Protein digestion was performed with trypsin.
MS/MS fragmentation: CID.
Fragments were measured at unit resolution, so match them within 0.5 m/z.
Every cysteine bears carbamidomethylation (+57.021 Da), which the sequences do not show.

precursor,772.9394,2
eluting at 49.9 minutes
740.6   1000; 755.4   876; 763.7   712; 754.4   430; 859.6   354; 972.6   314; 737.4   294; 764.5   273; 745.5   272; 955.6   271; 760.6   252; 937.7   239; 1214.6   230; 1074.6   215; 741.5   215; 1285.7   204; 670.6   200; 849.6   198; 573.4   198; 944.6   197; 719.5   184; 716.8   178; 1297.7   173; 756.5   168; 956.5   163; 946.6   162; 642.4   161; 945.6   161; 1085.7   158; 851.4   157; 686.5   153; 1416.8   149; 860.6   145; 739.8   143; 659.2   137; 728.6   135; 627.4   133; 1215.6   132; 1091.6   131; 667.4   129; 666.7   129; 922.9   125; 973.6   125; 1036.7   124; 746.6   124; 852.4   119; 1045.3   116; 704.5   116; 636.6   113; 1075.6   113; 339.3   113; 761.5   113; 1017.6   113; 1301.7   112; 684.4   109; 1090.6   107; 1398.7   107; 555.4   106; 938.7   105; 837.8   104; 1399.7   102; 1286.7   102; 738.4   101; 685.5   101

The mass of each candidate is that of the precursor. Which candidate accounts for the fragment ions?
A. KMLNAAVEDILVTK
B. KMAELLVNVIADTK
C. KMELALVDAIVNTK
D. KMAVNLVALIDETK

B, which is KMAELLVNVIADTK. The number of matched b and y ions is 8 for A, 11 for B, 9 for C and 6 for D.

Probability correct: 0.99
Peak labels: 760.6: y7; 859.6: y8; 972.6: y9; 1085.7: y10; 1214.6: y11; 1285.7: y12; 1416.8: y13; 573.4: b5; 686.5: b6; 1297.7: b12; 955.6: y9-NH3; 555.4: b5-H2O; 763.7: prec-H2O++; 761.5: y7 isotope; 860.6: y8 isotope; 956.5: y9-NH3 isotope; 973.6: y9 isotope; 1215.6: y11 isotope; 1286.7: y12 isotope